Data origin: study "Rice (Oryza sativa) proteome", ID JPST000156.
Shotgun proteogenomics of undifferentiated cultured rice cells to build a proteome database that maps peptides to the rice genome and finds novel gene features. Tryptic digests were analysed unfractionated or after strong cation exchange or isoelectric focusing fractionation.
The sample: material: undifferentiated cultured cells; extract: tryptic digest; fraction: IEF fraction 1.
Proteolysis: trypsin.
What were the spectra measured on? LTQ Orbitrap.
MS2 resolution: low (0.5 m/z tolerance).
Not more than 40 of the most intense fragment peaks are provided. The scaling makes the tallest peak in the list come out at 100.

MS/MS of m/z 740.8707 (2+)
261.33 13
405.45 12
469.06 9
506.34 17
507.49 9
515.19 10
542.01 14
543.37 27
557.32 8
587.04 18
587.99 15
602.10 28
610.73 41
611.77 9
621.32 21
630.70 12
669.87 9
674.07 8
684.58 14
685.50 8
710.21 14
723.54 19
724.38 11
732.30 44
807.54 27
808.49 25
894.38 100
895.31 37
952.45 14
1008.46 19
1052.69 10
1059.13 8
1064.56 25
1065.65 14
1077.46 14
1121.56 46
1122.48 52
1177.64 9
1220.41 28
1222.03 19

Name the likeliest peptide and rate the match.
IFVGGLSWDTTER [99%]

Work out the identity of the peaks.
ion	m/z
b2	261.33
y4	506.34
y11 2+	610.73
y5	621.32
y12 2+	684.58
parent-H2O 2+	732.30
y6	807.54
y7	894.38
y7 isotope	895.31
y9	1064.56
y9 isotope	1065.65
y10	1121.56
b11	1177.64

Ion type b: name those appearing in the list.
b2 and b11.

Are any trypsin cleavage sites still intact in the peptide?
No site was missed.